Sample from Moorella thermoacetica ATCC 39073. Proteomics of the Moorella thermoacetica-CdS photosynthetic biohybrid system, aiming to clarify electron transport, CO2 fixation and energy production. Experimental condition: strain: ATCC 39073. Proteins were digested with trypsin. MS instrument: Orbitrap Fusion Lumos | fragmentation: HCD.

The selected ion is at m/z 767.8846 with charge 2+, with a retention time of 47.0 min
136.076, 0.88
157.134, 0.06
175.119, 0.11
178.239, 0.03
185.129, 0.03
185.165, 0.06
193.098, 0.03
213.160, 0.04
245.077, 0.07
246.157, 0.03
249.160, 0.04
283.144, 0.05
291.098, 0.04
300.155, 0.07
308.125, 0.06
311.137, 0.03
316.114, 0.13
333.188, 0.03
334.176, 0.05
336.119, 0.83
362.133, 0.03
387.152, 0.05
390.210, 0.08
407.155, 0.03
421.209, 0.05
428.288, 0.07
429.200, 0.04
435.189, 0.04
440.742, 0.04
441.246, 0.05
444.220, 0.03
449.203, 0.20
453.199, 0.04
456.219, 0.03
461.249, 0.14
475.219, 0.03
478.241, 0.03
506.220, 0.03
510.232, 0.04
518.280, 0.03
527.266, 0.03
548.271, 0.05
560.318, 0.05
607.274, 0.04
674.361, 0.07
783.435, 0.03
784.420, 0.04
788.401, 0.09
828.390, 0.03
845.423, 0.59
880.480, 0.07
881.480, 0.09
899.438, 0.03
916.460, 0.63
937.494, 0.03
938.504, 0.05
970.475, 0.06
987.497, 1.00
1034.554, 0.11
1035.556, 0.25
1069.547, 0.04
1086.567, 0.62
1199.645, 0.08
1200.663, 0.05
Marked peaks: immonium Y (136.076); y1+ (175.119); int IV-CO (185.165); int IV (213.160); y2+ (246.157); a3+ (308.125); y3+ (333.188); int GYI (334.176); b3+ (336.119); y4+ (390.210); a4+ (421.209); y5-NH3+ (444.220); b4+ (449.203); y5+ (461.249); b5+ (548.271); y6+ (560.318); y7+ (674.361); y8+ (788.401); y9-NH3+ (828.390); y9+ (845.423); y10-NH3+ (899.438); y10+ (916.460); y11-NH3+ (970.475); y11+ (987.497); y12-NH3+ (1069.547); y12+ (1086.567); y13+ (1199.645)
Best match: DGYIVAAGNNVAGSAR, probability 0.99
Modified residues: none; Calculated monoisotopic mass: 1533.7536 Da; Precursor error: +0.7 ppm; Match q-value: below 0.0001; Observed mass: 1533.755 Da; Order not fixed by the main ion series: D1-Y3
Probably mixed in: AIDEAPGPPEEPALK (2+), giving b2+ (185.129); b3+ (300.155); y4+ (428.288); b4+ (429.200); y8+ (880.480); y9+ (937.494); y10+ (1034.554)